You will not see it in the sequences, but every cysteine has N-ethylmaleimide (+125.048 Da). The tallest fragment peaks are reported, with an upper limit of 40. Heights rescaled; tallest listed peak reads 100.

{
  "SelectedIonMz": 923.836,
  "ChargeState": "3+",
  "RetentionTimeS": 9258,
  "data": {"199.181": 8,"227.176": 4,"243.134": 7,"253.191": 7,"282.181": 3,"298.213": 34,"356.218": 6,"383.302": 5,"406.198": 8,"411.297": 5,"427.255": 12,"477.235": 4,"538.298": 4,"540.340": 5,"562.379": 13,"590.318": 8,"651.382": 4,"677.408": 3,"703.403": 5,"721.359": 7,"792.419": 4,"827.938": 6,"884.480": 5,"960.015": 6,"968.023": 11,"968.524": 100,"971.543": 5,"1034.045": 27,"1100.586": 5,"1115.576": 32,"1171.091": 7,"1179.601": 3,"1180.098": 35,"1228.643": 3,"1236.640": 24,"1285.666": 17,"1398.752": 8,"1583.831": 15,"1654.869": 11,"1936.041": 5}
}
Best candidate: LAIIEYMPALAGQLGQEFFDQK[+8.0142]LR[+10.0083] (0.99)
PTMs: a heavy SILAC label on K22 and a heavy SILAC label on R24
Chemical formula: C115[13C]12H199N25[15N]6O35S
Calculated mass: 2768.4690 Da
Matched intensity: 91%
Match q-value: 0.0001
Protein match: Serine/threonine-protein phosphatase PP2A 65 kDa regulatory subunit (Pp2A-29B, P36179)
Organism: Drosophila melanogaster
Observed mass: 2768.486 Da
Order not shown by the fragments: L1-I3, P8-A9, G12-Q13, Q21-K22, L23-R24
Peak assignments: internal-II-CO (199.18), internal-II (227.18), internal-IE (243.13), internal-PAL (282.18), b3 (298.21), internal-IIE (356.22), a4 (383.30), internal-IEY (406.20), b4 (411.30), internal-AIIE (427.26), internal-PALAGQ (538.30), b5 (540.34), y4 (562.38), y5 (677.41), b6 (703.40), y13++ (792.42), y14++ (827.94), y15++ (884.48), y17-NH3++ (960.02), y17++ (968.52), y7 (971.54), y18++ (1034.05), y8 (1100.59), y19++ (1115.58), y20-H2O++ (1171.09), y20++ (1180.10), y9 (1228.64), b22++ (1236.64), y10 (1285.67), y11 (1398.75), y13 (1583.83), y14 (1654.87), y17 (1936.04)

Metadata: Sample from Drosophila melanogaster. Conditions of this sample: strain: S2R+; material: cells; silac mix: Hakai knockdown (heavy) vs lacZ control knockdown (light), forward. Digestion enzyme: trypsin. The fragmentation method was HCD, and the measurements were made on Q Exactive Plus.